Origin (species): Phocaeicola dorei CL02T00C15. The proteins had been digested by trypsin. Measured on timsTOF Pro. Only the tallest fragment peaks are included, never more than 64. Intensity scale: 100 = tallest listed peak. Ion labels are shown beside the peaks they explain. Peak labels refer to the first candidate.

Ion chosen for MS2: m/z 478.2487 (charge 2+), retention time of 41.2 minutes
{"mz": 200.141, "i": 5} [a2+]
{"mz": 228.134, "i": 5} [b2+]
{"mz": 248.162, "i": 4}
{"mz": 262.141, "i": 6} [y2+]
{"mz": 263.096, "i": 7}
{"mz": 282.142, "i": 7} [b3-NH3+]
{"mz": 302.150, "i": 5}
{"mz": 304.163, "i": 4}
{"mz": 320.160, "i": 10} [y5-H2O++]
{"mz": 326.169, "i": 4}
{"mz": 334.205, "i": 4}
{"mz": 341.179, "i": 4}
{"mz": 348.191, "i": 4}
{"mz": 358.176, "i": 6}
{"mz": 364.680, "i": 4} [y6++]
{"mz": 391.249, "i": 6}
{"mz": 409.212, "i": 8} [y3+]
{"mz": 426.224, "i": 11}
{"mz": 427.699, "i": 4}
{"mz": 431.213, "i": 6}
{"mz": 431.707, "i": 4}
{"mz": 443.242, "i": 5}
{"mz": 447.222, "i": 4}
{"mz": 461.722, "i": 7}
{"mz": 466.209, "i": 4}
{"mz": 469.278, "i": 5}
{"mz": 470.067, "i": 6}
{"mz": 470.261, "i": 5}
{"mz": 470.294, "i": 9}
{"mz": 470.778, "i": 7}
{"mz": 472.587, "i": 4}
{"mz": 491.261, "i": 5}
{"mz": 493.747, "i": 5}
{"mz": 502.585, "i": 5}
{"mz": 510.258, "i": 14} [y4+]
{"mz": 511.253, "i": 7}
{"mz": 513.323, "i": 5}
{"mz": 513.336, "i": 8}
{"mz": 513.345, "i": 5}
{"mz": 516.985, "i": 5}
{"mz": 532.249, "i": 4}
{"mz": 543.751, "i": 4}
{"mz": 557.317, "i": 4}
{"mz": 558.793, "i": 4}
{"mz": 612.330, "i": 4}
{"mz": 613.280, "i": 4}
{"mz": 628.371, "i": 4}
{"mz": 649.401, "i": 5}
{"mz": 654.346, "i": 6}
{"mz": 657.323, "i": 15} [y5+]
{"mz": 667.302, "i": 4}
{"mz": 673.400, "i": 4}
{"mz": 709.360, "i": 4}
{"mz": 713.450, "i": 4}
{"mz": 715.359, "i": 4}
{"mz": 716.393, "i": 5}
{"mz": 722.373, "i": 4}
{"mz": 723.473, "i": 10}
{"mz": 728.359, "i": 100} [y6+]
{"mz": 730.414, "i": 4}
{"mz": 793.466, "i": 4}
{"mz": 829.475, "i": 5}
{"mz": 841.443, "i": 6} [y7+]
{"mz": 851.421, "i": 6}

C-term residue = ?
K, lysine.

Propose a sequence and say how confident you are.
  NIAFTFDK [0.99]

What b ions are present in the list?
b2.